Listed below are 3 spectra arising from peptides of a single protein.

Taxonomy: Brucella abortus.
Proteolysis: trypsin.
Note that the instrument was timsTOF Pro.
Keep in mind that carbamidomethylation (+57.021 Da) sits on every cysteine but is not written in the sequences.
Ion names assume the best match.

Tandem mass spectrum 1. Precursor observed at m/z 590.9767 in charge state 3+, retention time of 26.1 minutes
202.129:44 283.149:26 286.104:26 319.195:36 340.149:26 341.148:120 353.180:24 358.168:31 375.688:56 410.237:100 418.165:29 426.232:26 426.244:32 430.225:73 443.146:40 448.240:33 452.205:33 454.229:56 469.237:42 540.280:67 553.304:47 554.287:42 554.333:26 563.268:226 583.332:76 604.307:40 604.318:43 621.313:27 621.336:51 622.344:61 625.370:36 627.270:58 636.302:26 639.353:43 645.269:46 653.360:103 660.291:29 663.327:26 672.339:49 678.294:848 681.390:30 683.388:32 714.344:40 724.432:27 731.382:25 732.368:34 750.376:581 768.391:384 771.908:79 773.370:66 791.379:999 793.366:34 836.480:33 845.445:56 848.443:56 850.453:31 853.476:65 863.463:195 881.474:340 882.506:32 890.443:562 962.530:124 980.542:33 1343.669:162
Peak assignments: {"y3 +TAK": 319.195, "y4 +E": 448.240, "y5 +D": 563.268, "y6 +D": 678.294, "y7 +L": 791.379, "y8 +V": 890.443, "y12": 1343.669, "y12++": 672.339, "y14++ +AK": 771.908, "b6": 639.353, "b7 +E": 768.391, "b8 +L": 881.474, "b9 +V": 980.542, "y7-H2O": 773.370, "y12-H2O++": 663.327, "b4-H2O": 410.237, "b6-H2O": 621.336, "b7-H2O": 750.376, "b8-H2O": 863.463, "b9-H2O": 962.530, "a8": 853.476, "int PNE": 341.148, "int PNEL": 454.229}
Sequence: EVAKPNELVLDDETAK (0.99)

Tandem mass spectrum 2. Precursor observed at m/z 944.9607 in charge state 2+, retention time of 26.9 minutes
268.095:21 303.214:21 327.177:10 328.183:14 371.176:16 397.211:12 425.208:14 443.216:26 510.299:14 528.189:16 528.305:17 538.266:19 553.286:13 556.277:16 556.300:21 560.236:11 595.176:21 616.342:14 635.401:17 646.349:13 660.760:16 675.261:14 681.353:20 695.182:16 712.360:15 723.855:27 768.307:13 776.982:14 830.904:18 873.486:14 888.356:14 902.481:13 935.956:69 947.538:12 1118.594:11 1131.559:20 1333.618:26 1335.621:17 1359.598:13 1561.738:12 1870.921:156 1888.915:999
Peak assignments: {"y2 +KR": 303.214, "y7": 873.486, "y9 +EE": 1131.559, "y11 +SD": 1333.618, "y12++ +I": 723.855, "y13 +D": 1561.738, "y14++ +V": 830.904, "b3 +EVV": 328.183, "b4 +D": 443.216, "b5 +I": 556.300, "b12": 1359.598, "b4-H2O": 425.208, "a5": 528.305, "precursor-H2O++": 935.956, "precursor": 1888.915}
Sequence: EVVDISDEEVDEQVKR (0.99)

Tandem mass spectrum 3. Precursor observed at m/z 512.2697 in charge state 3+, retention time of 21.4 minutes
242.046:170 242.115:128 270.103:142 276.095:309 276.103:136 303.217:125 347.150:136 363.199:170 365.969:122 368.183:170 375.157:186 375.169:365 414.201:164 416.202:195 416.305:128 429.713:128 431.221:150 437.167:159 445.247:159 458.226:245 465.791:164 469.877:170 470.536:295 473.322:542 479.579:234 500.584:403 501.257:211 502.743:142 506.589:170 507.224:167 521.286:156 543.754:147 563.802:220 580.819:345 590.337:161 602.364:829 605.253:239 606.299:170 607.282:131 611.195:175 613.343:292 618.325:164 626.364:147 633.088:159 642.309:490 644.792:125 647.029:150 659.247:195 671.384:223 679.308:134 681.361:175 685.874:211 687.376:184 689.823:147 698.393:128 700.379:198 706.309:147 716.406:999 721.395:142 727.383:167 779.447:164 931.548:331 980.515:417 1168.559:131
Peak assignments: {"y2 +KR": 303.217, "y3 +L": 416.305, "y4 +G": 473.322, "y5 +E": 602.364, "y6 +N": 716.406, "y10++": 580.819, "b2 +M(+15.99)Q": 276.103, "b3 +V": 375.169, "b5 +TE": 605.253, "b6 +T": 706.309, "y6-H2O": 698.393, "y9-H2O++": 521.286, "y12-NH3++": 685.874, "b6-CH4SO": 642.309, "precursor-NH3+++": 506.589, "int LNEG": 414.201, "int QVTE": 458.226}
Sequence: M(+15.99)QVTETLNEGLKR (0.99)

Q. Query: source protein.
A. Trigger factor (tig, Q57DK9).

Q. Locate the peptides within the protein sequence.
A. MQVTETLNEGLKR (1-13), EVVDISDEEVDEQVKR (136-151), EVAKPNELVLDDETAK (247-262).

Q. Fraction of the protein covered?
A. covered=45; length=471 residues; coverage=10%